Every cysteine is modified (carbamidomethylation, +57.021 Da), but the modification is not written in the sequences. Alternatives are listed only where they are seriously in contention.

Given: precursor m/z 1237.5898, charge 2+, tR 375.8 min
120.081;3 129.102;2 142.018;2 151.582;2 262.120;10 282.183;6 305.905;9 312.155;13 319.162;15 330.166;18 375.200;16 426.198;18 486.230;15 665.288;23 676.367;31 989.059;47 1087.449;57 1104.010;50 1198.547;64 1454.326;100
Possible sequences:
#1 LSEIGGFIQEAIESYEM[+15.9949]EIDGK, low, 60%
Precursor neutral mass: 2473.165 Da
Explained peaks: y_9 = 1087.449, y_11++ = 665.288, b_3 = 330.166, IGGF internal = 375.200, y_3 = 319.162, b_3-H2O = 312.155, GGF internal = 262.120, immonium F = 120.081, y_1-H2O = 129.102

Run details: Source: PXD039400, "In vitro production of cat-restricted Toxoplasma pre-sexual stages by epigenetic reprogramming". The study's record names Homo sapiens and Toxoplasma gondii RH. Conditions of this sample: strain: RH AP2XII-1 mAID / AP2XI-2 mAID; material: infected human foreskin fibroblast cells; genotype: AP2XII-1 and AP2XI-2 conditional double knockdown (auxin-inducible degron); treatment: indole-3-acetic acid (AP2 depletion); time: 48 h; medium: DMEM with 10% fetal bovine serum. The proteins had been digested by trypsin. These spectra were measured on Q Exactive HF.